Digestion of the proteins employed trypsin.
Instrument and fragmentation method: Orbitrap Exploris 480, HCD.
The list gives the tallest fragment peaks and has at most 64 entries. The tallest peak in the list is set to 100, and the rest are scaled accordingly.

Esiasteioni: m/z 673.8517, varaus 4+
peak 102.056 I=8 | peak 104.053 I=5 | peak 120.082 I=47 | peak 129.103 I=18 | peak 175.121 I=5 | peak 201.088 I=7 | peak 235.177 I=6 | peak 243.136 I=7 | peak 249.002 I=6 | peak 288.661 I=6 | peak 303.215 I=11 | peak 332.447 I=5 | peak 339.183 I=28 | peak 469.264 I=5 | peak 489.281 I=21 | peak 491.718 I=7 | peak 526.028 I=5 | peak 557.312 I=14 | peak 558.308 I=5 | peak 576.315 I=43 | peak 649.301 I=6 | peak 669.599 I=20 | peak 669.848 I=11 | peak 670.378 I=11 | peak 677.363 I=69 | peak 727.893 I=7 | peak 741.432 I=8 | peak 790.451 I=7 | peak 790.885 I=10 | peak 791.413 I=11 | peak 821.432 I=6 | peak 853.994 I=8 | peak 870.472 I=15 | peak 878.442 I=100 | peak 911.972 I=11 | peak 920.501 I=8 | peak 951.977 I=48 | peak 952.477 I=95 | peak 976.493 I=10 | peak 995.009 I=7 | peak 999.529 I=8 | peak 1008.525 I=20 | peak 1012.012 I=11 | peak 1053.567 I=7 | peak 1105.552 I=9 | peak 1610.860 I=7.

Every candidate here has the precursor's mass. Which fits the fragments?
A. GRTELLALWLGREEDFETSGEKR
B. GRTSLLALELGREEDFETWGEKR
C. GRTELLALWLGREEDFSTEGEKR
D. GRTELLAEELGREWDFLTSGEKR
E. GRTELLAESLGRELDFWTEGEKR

The peptide is GRTELLAEELGREWDFLTSGEKR (D).

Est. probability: 99%
Annotation:
b15++ 878.44
b16++ M+1 952.48
y6 677.36
b16++ 951.98
F immonium 120.08
y5 576.32
y6++ 339.18
y4 489.28
p-NH3++++ 669.60
b17++ 1008.53
b8 870.47
b5 557.31
y15++ 911.97
y17++ 1012.01
y2 303.22
p-NH3++++ M+1 669.85
y13++ 790.89
y16++ 976.49
b7 741.43
E immonium 102.06
y8-NH3 920.50
b9 999.53
int EL 243.14
y7 790.45
b13++ 727.89
int AE 201.09
y5++ 288.66
y8++ 469.26
y5-H2O 558.31
y1 175.12